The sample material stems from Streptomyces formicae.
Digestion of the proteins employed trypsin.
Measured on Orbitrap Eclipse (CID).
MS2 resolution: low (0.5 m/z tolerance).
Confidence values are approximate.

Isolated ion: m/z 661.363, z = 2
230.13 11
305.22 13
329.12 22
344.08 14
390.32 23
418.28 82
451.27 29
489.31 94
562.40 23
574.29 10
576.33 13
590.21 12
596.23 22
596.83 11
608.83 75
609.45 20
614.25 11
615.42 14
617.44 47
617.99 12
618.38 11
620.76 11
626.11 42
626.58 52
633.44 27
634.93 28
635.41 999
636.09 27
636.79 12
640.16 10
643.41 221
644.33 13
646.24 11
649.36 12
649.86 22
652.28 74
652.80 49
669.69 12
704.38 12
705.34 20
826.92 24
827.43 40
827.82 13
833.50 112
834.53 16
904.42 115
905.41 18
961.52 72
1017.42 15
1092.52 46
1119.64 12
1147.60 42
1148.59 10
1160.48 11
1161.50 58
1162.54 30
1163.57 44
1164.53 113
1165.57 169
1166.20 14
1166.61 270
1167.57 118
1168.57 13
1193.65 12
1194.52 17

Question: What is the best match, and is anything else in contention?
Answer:
1. [TMTpro]-LAQSEQWR (confidence 0.99)

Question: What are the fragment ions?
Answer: 390.32 is a1 | 418.28 is b1 | 489.31 is b2 or y3 | 617.44 is b3 | 652.28 is parent-H2O²⁺ | 705.34 is y5 | 833.50 is b5 | 834.53 is b5+i | 904.42 is y7 | 905.41 is y7+i | 961.52 is b6 | 1147.60 is b7 | 1148.59 is b7+i

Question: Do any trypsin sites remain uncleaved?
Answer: Missed sites: 0.

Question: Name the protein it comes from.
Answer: ATPase involved in DNA repair (KY5_1296, A0A291Q4B5), residues 136 to 143 (shared; other genes: 1).

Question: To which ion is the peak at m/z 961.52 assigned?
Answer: m/z 961.52 corresponds to b6, i.e. the first 6 residues (LAQSEQ), charge 1+.

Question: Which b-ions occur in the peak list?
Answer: b1, b3, b5, b6 and b7.